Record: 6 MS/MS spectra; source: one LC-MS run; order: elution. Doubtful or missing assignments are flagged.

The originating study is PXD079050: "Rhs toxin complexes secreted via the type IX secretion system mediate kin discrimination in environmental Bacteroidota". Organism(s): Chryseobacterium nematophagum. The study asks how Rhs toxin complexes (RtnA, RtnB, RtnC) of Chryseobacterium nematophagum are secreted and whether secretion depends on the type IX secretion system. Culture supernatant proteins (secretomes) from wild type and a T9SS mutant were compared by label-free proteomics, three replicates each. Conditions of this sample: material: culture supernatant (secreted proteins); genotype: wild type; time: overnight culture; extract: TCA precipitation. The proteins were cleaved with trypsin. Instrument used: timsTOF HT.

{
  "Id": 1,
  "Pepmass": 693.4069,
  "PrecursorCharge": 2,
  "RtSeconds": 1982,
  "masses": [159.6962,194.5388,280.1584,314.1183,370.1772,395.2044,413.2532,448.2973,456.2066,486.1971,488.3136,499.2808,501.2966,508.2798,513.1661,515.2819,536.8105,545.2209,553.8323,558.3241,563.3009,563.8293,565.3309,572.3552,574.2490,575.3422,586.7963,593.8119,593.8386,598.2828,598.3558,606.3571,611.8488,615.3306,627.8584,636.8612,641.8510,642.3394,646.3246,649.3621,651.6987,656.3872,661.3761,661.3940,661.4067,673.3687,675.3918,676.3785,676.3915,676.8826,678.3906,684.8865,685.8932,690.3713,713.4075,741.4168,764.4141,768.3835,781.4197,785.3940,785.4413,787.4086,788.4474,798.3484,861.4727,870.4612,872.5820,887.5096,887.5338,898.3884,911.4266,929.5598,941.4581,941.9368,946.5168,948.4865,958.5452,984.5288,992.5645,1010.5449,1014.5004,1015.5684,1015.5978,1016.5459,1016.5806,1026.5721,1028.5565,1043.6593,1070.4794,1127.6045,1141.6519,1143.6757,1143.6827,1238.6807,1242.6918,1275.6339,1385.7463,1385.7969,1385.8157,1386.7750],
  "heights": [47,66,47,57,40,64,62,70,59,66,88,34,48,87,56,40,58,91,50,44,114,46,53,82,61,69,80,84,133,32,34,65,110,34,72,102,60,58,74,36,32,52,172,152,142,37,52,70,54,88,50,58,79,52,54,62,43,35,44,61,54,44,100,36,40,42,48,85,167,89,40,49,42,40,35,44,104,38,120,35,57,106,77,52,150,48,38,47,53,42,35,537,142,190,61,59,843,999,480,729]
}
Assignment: LEKGAVNVSQ(+0.98)LVK [75%]
Measured neutral mass: 1384.799 Da
Fragment matches: [(1385.7969, "prec"), (1143.6757, "y11"), (611.8488, "b12-NH3 2+"), (1015.5684, "y10"), (958.5452, "y9"), (636.8612, "y12 2+"), (788.4474, "y7"), (488.3136, "y4"), (887.5096, "y8"), (627.8584, "y12-H2O 2+"), (575.3422, "y5"), (684.8865, "prec-NH3 2+"), (656.3872, "y6-H2O"), (563.8293, "y11-NH3 2+"), (558.3241, "y5-NH3"), (499.2808, "b5"), (598.3558, "b6")]

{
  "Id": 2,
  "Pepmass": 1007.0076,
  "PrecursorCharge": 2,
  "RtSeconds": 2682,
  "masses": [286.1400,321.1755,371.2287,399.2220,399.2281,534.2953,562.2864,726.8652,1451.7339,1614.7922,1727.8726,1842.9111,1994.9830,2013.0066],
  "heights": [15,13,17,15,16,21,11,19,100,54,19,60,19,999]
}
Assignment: AVDIYPSQVKDMMTISSK [90%]
Modified residues: none; Measured neutral mass: 2012.001 Da; Stretches of unproven order: A1-V2, P6-I15, S16-K18
Fragment matches: [(2013.0066, "prec"), (1451.7339, "y13"), (1842.9111, "y16"), (1614.7922, "y14"), (534.2953, "a5"), (1727.8726, "y15"), (371.2287, "a4"), (399.2220, "b4"), (286.1400, "b3"), (321.1755, "y3"), (562.2864, "b5")]

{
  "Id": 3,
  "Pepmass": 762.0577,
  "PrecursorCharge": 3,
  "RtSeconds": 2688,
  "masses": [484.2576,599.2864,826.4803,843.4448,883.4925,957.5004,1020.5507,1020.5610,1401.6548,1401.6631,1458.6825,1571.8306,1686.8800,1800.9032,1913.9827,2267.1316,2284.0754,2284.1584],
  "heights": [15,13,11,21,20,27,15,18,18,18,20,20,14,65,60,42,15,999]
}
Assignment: C(+39.99)KVIDNGFAIYHGPINQNLK [40%]
Measured neutral mass: 2283.151 Da
Fragment matches: [(2284.1584, "prec"), (1800.9032, "y16"), (1913.9827, "y17"), (957.5004, "y17 2+"), (843.4448, "y15 2+"), (1571.8306, "y14"), (1458.6825, "b13"), (883.4925, "y8"), (1020.5610, "y9"), (1401.6631, "b12"), (484.2576, "b4"), (599.2864, "b5"), (826.4803, "y7")]

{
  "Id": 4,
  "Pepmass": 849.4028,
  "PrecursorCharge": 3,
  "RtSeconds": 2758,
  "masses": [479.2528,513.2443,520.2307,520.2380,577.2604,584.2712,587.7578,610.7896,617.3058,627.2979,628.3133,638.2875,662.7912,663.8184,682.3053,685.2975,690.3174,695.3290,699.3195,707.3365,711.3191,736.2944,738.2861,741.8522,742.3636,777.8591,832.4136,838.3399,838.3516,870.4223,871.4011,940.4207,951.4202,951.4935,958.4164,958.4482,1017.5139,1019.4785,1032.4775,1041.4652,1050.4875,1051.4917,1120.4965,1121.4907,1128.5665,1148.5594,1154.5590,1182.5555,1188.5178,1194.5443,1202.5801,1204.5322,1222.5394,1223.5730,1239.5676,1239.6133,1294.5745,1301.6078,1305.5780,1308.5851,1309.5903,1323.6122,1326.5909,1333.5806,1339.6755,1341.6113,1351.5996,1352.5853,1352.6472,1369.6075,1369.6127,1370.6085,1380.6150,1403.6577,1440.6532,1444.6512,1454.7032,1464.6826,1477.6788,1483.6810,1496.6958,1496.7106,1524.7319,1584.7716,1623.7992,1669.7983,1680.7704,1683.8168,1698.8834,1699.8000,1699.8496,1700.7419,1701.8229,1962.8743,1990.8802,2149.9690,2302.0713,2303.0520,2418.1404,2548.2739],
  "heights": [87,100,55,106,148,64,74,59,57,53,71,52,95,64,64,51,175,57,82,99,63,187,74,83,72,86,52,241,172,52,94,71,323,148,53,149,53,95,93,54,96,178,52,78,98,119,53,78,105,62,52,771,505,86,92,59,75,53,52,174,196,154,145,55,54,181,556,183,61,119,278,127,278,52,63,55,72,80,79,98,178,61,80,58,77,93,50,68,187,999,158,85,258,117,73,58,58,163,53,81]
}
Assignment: TGLFSNSPTNYGSAVVLTC(+57.02)GSN(+0.98)GNK [70%]; or TGLFSNSPTNYGSAVVLTC(+57.02)GSNGN(+0.98)K [15%]
The doubt is over which residue is modified.
Measured neutral mass: 2545.187 Da
Fragment matches, assuming the first: [(1222.5394, "b12-NH3"), (951.4202, "y9"), (1380.6150, "b14-NH3"), (838.3399, "y8"), (1309.5903, "b13-NH3"), (1496.6958, "b15"), (690.3174, "b7-NH3"), (1308.5851, "b13-H2O"), (577.2604, "y6"), (1326.5909, "b13"), (520.2380, "y5"), (707.3365, "b7"), (1050.4875, "y10"), (1019.4785, "b10"), (1032.4775, "y10-H2O"), (1239.5676, "b12"), (1182.5555, "b11"), (1194.5443, "y23 2+"), (610.7896, "y12 2+"), (1202.5801, "y12-H2O")]

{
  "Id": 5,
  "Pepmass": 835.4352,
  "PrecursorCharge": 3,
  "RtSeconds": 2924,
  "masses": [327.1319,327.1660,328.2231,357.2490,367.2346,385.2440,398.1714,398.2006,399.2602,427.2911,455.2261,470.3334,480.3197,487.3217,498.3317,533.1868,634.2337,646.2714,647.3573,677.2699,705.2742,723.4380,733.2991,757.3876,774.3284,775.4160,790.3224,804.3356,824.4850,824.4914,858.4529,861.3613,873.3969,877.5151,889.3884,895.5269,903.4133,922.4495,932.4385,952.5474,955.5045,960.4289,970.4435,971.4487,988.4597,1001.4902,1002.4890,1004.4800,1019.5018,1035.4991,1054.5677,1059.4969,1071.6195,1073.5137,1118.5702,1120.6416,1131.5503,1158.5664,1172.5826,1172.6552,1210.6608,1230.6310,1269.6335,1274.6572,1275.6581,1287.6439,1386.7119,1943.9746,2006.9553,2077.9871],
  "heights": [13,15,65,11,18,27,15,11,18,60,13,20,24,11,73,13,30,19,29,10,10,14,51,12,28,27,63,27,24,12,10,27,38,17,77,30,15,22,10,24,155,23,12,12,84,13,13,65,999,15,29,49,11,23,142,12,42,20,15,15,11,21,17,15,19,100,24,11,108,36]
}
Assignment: QISQHAHSEIVGMLPEANWISR picked at isotope +1 [40%]
Measured neutral mass: 2503.284 Da (M+1 peak)
Fragment matches: [(1287.6439, "b12"), (1131.5503, "b10"), (1230.6310, "b11"), (1269.6335, "b12-H2O"), (757.3876, "b14-H2O 2+")]

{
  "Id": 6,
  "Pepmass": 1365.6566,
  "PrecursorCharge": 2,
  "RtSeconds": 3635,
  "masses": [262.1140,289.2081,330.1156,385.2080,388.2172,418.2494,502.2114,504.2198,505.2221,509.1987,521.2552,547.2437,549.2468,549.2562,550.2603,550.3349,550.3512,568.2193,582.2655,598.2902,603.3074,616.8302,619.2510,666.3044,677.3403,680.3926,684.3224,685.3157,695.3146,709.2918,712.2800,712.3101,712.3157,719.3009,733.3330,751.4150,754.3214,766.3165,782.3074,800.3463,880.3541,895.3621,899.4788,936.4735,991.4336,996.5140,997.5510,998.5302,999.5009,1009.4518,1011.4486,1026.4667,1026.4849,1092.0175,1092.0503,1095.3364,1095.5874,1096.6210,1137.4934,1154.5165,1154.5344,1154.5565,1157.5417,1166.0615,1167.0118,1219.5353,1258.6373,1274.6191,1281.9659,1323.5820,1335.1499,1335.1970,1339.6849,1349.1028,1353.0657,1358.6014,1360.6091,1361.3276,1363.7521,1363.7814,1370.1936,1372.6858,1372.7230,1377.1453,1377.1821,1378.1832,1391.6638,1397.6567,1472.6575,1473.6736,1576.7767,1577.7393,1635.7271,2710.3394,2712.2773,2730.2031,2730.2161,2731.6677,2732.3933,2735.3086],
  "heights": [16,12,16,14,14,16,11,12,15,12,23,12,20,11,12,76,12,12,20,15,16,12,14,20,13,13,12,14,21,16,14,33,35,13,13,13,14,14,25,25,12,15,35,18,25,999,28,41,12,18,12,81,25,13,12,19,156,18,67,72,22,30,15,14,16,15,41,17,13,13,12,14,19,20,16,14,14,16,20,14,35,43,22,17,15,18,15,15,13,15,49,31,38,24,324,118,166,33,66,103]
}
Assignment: WTNFYSNIQGFNYVPGYEYVLR [90%]
Modified residues: none; Measured neutral mass: 2729.299 Da; Stretches of unproven order: W1-F4, S6-I8, G10-F11, P15-E18, Y19-R22
Fragment matches: [(996.5140, "y8"), (1095.5874, "y9"), (1026.4667, "b8"), (550.3349, "y4"), (1137.4934, "b9-NH3"), (1576.7767, "y13"), (1372.6858, "y11"), (1258.6373, "y10"), (1635.7271, "b13"), (712.3101, "b5"), (782.3074, "b6-NH3"), (1154.5344, "b9"), (549.2468, "b4"), (1009.4518, "b8-NH3"), (1473.6736, "b12 isotope"), (895.3621, "b7-H2O"), (1358.6014, "b11"), (1472.6575, "b12")]